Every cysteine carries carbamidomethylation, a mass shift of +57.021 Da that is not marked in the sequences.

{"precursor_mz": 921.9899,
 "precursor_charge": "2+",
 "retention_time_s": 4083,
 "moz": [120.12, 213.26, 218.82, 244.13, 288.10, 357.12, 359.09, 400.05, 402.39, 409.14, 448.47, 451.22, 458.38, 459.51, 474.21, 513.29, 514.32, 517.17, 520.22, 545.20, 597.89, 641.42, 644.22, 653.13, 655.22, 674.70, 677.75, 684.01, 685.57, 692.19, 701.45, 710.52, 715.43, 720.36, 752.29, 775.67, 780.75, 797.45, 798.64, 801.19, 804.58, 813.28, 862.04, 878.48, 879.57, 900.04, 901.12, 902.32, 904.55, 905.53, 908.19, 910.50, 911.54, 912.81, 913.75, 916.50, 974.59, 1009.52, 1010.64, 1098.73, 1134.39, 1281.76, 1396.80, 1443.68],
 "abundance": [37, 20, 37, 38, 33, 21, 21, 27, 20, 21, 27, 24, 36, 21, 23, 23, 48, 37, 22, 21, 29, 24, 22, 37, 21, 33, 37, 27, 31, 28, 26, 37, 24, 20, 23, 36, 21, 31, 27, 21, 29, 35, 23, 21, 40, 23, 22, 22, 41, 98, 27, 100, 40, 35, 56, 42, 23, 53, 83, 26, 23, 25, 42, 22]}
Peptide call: FASAADASLVLSHDGIIR [0.90]
Molecular formula: C81H131N23O26; Calculated mass: 1841.9636 Da; Mass error: +0.9 ppm; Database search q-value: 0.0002
Explained peaks: 288.10 y2 +IR | 458.38 y4 +GI | 710.52 y6 +HD | 797.45 y7 +S | 910.50 y8 +L | 1009.52 y9 +V | 813.28 y16^2+ | 359.09 b4-H2O | 545.20 b6-H2O | 912.81 precursor-H2O^2+ | 911.54 y8 isotope

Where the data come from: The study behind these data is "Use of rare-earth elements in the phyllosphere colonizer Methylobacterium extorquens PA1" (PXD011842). This one is from Methylorubrum extorquens PA1. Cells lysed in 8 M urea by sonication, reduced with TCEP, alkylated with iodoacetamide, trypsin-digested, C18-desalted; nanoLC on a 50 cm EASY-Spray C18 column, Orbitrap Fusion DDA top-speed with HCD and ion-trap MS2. Recorded for this sample: strain: PA1; material: bacterial cells; setting: in planta (Arabidopsis thaliana phyllosphere). Proteins were subjected to digestion with trypsin. Fragmentation was carried out by HCD, with Orbitrap Fusion as the instrument. Expect fragment mass errors of up to 0.5 m/z.